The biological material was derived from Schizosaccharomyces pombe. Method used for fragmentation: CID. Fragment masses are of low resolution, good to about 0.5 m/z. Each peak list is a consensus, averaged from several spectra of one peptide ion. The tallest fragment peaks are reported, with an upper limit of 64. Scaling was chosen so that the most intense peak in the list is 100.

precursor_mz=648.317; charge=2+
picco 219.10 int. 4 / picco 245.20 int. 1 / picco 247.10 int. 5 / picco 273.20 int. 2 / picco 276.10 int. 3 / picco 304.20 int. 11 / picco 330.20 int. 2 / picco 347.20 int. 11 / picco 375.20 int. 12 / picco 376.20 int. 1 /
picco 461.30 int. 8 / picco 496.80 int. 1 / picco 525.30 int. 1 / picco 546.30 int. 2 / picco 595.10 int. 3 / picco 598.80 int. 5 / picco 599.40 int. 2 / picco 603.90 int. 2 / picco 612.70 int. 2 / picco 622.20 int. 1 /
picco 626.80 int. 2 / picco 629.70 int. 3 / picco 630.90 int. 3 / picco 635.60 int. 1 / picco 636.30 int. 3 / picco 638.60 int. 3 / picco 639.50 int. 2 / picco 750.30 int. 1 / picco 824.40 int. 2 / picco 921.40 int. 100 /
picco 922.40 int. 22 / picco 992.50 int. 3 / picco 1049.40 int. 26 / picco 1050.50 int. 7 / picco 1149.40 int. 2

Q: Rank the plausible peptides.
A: VFGAPYDEQAAK, firm, 99%

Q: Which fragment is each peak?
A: 546.30 (y5); 921.40 (y8); 461.30 (y8(2+)); 992.50 (y9); 1049.40 (y10); 598.80 (y11(2+)); 247.10 (b2); 304.20 (b3); 375.20 (b4); 750.30 (b7); 219.10 (a2); 276.10 (a3); 347.20 (a4); 376.20 (b4 M+1); 922.40 (y8 M+1)

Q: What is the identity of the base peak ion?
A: The annotation at m/z 921.40 is y8, which stands for the last 8 residues (PYDEQAAK), charge 1+.

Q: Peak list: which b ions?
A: b2, b3, b4 and b7.

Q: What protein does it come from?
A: Elongation factor 1-gamma (tef3, P40921), residues 116 to 127.

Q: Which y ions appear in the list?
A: y5, y8, y9, y10 and y11.